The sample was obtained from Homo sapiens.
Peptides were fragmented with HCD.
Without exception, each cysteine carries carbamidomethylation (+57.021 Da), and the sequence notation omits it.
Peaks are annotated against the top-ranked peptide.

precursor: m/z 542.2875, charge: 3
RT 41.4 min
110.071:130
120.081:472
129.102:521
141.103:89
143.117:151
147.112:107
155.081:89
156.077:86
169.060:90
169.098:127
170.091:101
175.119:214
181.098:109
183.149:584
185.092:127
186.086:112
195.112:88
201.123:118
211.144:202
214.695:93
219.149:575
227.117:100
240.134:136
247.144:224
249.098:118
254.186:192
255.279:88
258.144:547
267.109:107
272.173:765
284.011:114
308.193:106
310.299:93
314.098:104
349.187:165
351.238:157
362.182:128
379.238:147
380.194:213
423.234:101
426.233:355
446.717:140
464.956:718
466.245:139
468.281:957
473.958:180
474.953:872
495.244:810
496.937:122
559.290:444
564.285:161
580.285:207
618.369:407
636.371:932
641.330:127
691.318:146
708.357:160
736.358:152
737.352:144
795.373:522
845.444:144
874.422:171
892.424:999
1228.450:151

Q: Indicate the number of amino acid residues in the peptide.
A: 15 residues in total.

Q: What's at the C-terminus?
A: Residue: arginine (R).

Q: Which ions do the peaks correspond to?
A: y1 +R at 175.119, y4 +SFG at 466.245, y5 +N at 580.285, y7 +SQ at 795.373, y8 +P at 892.424, y8²⁺ at 446.717, y9²⁺ +P at 495.244, b2 +KE at 258.144, b4 +PA at 426.233, b6 +PL at 636.371, y3-NH3 at 362.182, y6-NH3 at 691.318, y8-H2O at 874.422, b2-H2O at 240.134, b3-H2O²⁺ at 169.098, immonium F at 120.081

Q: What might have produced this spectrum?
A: KEPAPLPPSQNSFGR
Confidence: 99%

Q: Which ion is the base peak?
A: Peak m/z 892.424 -> y8: the last 8 residues (PSQNSFGR), charge 1+.

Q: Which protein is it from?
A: Break repair meiotic recombinase recruitment factor 1 (BRME1, Q0VDD7), residues 87 to 101.